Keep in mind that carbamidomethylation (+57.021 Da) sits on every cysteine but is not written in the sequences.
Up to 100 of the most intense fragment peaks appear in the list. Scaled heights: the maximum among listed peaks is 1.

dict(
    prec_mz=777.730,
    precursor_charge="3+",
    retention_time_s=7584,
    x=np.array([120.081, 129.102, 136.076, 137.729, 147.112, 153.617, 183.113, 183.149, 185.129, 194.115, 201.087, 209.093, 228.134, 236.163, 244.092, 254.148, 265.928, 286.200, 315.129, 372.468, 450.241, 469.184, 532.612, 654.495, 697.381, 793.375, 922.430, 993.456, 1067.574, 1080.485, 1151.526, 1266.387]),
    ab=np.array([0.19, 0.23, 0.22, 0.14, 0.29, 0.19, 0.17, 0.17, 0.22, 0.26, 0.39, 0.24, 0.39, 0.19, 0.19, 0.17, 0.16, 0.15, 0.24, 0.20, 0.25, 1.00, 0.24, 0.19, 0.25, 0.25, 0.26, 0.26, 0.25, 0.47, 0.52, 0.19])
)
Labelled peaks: {"147.112": "y1", "450.241": "y4", "793.375": "y7", "993.456": "y9", "1080.485": "y10", "1151.526": "y11", "228.134": "b2", "697.381": "b7", "1067.574": "b11", "129.102": "y1-18", "315.129": "internal NEA"}
Proposed peptides: {"INEAVGILAEGIASAEDIDTAMK": "probable, 90%"}
Modified residues: none; Calculated monoisotopic mass: 2330.1675 Da; Backbone bonds with an ion: 9 of 22; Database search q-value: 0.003; Neutral mass: 2330.168 Da; Termini: one end was not made by the enzyme; Residues the ladder does not order: I1-N2, E3-I7, L8-G11, A15-E16, D17-D19, T20-M22

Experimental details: A chain-elongating enrichment culture dominated by Clostridium kluyveri was grown in batch bioreactors with ethanol as the only substrate (or with added acetate or butyrate) to test whether the catabolic stoichiometry shifts, for example to direct ethanol-to-hexanoate conversion. Whole-cell shotgun proteomics compared biomass from the inoculum with samples taken at the start of later metabolic phases of the ethanol-only batch, each injected in technical replicate. The sample: organism: Clostridium kluyveri-dominated enrichment culture; material: cell pellet; medium: mineral medium. Cleavage enzyme: trypsin. Mass spectrometer: Q Exactive. Fragmentation method: HCD.